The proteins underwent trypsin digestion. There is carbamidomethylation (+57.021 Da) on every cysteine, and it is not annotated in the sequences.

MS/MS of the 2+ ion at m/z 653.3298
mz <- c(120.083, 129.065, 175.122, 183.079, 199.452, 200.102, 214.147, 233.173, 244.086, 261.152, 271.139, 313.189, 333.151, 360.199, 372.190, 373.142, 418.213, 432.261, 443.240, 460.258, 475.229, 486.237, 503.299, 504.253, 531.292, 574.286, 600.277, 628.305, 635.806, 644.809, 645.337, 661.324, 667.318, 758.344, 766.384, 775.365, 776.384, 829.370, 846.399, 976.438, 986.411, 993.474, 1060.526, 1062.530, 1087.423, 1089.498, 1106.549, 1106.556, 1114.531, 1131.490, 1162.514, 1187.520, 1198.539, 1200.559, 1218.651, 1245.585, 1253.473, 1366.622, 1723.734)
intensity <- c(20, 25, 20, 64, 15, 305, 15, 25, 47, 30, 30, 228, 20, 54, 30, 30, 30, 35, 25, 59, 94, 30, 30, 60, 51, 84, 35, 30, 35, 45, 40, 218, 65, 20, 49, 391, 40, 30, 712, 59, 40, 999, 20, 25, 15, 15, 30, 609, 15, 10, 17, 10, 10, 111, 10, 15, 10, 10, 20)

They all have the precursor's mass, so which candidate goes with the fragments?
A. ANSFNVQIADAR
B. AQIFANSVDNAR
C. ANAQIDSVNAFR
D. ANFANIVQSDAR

B
b and y ions that find a matching peak: 2 for A, 15 for B, 1 for C and 3 for D.

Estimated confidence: 0.99
Fragment ions: 993.474 -> y9 | 846.399 -> y8 | 1106.556 -> y10 | 775.365 -> y7 | 200.102 -> b2 | 313.189 -> b3 | 661.324 -> y6 | 475.229 -> y4 | 574.286 -> y5 | 183.079 -> b2-17 | 976.438 -> y9-17 | 460.258 -> b4 | 360.199 -> y3 | 531.292 -> b5 | 644.809 -> parent-17^2 | 645.337 -> b6 | 432.261 -> a4 | 503.299 -> a5 | 628.305 -> b6-17 | 829.370 -> y8-17 | 372.190 -> internal-ANSV | 758.344 -> y7-17 | 1060.526 -> b10 | 120.083 -> imm(F) | 175.122 -> y1 | 1114.531 -> b11-17